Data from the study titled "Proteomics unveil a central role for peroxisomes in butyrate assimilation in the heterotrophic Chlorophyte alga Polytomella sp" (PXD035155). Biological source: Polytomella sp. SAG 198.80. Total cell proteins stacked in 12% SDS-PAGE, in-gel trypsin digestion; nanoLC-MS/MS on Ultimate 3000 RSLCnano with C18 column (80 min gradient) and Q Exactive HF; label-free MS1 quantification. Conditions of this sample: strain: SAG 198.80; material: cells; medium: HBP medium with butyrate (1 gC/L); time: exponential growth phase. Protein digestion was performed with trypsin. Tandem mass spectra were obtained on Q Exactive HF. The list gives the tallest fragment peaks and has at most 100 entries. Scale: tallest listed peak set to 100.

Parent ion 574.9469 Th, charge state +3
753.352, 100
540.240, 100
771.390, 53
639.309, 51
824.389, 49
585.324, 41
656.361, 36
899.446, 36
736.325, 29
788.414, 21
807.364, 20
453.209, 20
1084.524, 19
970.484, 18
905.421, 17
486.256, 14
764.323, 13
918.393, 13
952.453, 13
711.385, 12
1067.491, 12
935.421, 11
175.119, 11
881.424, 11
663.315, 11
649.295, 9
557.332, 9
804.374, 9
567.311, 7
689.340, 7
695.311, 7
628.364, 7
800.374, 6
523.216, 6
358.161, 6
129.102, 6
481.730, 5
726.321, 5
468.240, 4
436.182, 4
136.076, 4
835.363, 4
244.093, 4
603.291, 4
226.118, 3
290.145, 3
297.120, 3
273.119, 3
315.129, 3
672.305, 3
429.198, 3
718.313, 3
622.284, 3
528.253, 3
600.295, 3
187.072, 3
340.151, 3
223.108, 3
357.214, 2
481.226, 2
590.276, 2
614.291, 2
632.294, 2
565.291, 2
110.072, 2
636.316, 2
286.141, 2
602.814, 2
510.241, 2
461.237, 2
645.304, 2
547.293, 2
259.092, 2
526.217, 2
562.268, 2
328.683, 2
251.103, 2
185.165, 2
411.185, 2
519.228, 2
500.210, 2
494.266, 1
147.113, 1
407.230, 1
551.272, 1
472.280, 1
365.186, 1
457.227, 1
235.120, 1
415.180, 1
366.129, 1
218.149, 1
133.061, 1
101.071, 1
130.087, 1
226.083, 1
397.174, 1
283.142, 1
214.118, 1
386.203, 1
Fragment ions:
* 175.119 = y1 +R
* 290.145 = y2 +D
* 453.209 = y3 +Y
* 540.240 = y4 +S
* 639.309 = y5 +V
* 753.352 = y6 +N
* 824.389 = y7 +A
* 952.453 = y8 +Q
* 357.214 = b3 +KVE
* 486.256 = b4 +E
* 585.324 = b5 +V
* 656.361 = b6 +A
* 328.683 = b6++
* 771.390 = b7 +D
* 899.446 = b8 +Q
* 970.484 = b9 +A
* 1084.524 = b10 +N
* 273.119 = y2-NH3
* 436.182 = y3-NH3
* 523.216 = y4-NH3
* 622.284 = y5-NH3
* 736.325 = y6-NH3
* 807.364 = y7-NH3
* 935.421 = y8-NH3
* 468.240 = b4-H2O
* 235.120 = b4-NH3++
* 567.311 = b5-H2O
* 557.332 = a5
* 628.364 = a6
* 187.072 = int AD
* 214.118 = int NV
* 223.108 = int SY-CO
* 244.093 = int DQ
* 251.103 = int SY
* 259.092 = int EE
* 286.141 = int VAD
* 315.129 = int ADQ
* 340.151 = int VEE-H2O
* 358.161 = int VEE
* 366.129 = int SYD
* 415.180 = int EVAD
* 429.198 = int EEVA
* 457.227 = int VEEV
* 101.071 = imm(Q)
* 136.076 = imm(Y)
First choice: KVEEVADQANVSYDR
Probability correct: 0.99
Also possible: none
PTMs: none; Formula: C72H115N21O28; Theoretical neutral mass: 1721.8220 Da; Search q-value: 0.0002; Source protein: PB1 domain-containing protein (PPAR00522_LOCUS13407, A0A7S0V5M7); Position in protein: 403-417; Measured neutral mass: 1721.819 Da; Stretches of unproven order: K1-E3